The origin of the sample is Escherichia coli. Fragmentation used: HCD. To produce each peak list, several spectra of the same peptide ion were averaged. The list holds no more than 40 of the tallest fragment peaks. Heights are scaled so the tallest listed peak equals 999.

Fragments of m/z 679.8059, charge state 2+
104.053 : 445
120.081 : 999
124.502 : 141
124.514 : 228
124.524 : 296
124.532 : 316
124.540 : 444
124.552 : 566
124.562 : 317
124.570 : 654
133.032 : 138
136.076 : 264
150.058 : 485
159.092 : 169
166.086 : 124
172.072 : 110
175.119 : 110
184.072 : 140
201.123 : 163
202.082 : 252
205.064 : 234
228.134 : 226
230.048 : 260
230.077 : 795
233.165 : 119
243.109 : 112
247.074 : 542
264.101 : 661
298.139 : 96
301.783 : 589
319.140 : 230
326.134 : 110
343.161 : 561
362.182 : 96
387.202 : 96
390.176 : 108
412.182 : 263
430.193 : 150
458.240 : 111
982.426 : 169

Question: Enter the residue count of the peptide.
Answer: 12 residues long.

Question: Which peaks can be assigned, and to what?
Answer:
imm F: 120.081
b2: 230.077
y2: 264.101
b3: 343.161
y2-NH3: 247.074
y1: 150.058
imm M: 104.053
imm Y: 136.076
b4-H2O: 412.182
a2: 202.082
GNF internal: 319.140
LN internal: 228.134
b9: 982.426
LS internal: 201.123
b4: 430.193
AGN internal: 243.109
GN internal: 172.072
b3-NH3: 326.134
AGNF internal: 390.176

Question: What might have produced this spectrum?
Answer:
1. NDLSYAGNFLNM: near certain

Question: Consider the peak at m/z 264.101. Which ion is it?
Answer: At m/z 264.101: y2, corresponding to the last 2 residues (NM), charge 1+.